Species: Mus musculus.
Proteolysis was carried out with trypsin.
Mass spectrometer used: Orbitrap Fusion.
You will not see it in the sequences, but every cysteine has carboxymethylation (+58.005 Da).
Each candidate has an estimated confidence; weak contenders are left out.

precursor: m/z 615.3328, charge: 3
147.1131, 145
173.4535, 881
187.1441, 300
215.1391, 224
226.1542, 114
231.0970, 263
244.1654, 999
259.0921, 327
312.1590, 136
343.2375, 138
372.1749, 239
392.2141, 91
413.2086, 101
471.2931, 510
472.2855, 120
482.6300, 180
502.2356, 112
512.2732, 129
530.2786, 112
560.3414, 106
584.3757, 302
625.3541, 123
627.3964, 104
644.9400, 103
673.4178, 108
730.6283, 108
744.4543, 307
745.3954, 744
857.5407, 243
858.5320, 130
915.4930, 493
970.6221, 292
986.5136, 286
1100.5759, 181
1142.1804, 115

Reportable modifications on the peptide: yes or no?
Modifications to report: none.

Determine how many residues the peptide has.
The peptide has 18 residues.

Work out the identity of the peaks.
244.1654 is y2; 745.3954 is y7; 471.2931 is y5; 915.4930 is y9; 584.3757 is y6; 187.1441 is a2; 986.5136 is b10; 215.1391 is b2; 1100.5759 is y11; 147.1131 is y1; 343.2375 is y3; 625.3541 is b6-18; 226.1542 is y2-18

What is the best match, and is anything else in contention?
#1 LTLSEVTGQGLCIGAVPK: 99%

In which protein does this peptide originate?
Envelope glycoprotein (env, Q60589), residues 375 to 392; the same sequence is also encoded elsewhere (other genes: 7).

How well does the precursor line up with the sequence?
theoretical_mz=615.3326; error=+0.3 ppm.

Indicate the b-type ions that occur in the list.
b2 and b10.